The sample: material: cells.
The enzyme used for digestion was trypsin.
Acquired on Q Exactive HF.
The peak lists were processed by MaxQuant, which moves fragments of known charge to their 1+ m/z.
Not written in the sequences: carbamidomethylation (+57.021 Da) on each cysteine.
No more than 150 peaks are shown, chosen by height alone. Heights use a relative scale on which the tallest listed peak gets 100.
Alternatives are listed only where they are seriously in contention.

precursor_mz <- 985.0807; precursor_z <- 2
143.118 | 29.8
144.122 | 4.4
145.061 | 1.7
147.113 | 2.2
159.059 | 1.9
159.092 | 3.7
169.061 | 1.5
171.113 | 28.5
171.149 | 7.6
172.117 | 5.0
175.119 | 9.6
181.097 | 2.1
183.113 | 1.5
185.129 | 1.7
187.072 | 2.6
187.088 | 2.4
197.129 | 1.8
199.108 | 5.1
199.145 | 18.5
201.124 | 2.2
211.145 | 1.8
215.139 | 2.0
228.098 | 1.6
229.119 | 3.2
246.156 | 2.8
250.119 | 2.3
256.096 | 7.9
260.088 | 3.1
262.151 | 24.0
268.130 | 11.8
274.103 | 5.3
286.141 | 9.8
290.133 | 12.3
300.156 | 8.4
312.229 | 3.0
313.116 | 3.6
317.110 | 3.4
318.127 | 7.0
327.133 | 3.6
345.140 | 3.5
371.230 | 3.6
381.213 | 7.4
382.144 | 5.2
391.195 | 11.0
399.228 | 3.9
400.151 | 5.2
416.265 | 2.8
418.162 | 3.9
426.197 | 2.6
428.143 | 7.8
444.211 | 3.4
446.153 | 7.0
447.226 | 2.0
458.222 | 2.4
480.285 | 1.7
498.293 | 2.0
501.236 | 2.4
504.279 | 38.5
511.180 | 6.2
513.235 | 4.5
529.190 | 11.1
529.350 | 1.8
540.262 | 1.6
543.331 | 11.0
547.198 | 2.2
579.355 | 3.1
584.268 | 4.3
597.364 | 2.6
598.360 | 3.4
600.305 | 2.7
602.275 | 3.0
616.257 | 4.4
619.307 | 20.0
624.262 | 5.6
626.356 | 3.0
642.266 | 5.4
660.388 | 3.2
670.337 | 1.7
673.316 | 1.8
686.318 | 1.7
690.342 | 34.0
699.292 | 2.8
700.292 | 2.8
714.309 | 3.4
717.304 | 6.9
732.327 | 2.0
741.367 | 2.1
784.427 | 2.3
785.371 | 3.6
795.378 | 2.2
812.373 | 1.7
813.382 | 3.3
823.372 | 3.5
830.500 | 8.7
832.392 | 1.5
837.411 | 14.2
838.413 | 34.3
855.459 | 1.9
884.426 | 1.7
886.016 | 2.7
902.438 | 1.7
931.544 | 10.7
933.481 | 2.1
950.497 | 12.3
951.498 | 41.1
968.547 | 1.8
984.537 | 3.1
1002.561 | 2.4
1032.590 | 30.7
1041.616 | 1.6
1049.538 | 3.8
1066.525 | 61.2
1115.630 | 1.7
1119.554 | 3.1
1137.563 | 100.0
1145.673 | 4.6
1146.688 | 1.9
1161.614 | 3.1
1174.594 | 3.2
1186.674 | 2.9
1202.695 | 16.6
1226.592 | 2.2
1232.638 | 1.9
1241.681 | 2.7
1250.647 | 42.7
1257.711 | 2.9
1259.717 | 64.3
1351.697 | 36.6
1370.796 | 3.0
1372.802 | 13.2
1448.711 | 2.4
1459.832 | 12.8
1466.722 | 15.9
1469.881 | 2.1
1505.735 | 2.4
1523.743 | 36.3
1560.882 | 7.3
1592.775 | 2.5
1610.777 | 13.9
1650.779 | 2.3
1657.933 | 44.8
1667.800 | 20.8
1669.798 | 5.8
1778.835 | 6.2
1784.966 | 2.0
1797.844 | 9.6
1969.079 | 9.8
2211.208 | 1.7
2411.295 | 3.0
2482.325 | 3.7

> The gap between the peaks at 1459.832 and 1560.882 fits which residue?
Spacing 101.050 -> threonine (T), residue mass 101.048.

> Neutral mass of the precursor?
The expression (m/z − 1.00728) × 2 evaluates to 1968.147 Da.

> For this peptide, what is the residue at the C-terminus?
That is arginine (R).

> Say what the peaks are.
y(1) +R = 175.119 | y(2) +A = 246.156 | y(4) +AV = 416.265 | y(5) +L = 529.350 | y(6) +M = 660.388 | y(8) +GL = 830.500 | y(9) +T = 931.544 | y(10) +T = 1032.590 | y(11) +I = 1145.673 | y(12) +G = 1202.695 | y(13) +G = 1259.717 | y(14) +I = 1372.802 | y(15) +S = 1459.832 | y(16) +T = 1560.882 | y(17) +P = 1657.933 | y(18)++ +L = 886.016 | b(2) +VV = 199.145 | b(3) +L = 312.229 | b(6) +PTS = 597.364 | b(6)-H2O = 579.355 | a(2) = 171.149 | internal PTS-H2O = 268.130 | internal PTS = 286.141 | internal LPTS = 399.228

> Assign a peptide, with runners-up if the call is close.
{"VVLPTSIGGITTGLMLAVAR": 0.99}

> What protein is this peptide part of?
Phosphate transport system permease protein PstA (pstA, A0ABY3Z0I9), residues 260 to 279.